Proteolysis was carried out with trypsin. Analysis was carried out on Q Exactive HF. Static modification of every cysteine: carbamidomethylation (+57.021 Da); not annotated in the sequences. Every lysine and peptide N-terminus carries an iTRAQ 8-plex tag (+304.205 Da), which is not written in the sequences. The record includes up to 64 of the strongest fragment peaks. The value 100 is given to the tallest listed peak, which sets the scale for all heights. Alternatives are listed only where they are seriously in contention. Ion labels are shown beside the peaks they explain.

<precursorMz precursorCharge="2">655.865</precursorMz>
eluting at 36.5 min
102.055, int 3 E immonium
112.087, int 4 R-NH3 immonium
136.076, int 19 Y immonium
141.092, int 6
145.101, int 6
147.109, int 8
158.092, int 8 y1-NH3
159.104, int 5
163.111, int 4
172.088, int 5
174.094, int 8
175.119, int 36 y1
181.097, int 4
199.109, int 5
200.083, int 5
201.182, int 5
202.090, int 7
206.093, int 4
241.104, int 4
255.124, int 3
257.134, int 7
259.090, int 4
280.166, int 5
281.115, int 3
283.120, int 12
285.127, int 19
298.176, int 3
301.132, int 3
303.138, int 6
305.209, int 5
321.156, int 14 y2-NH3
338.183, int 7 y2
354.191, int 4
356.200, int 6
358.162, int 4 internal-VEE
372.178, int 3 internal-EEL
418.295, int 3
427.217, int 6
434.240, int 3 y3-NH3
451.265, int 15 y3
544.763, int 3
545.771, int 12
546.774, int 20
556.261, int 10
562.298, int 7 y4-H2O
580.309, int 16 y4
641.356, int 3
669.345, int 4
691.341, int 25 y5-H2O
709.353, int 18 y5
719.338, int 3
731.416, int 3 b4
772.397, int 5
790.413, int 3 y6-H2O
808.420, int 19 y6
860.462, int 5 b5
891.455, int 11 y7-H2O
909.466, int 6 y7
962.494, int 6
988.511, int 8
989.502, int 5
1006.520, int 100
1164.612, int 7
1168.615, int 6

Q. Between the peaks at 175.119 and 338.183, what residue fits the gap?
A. The gap is 163.064, which matches tyrosine (Y), residue mass 163.063.

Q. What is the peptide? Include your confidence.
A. PTVEELYR
Match probability: 99%

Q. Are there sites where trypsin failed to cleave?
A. None were missed.

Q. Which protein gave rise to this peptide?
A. Apoptosis inhibitor 5 (API5, A0A452EQ87), residues 2 to 9.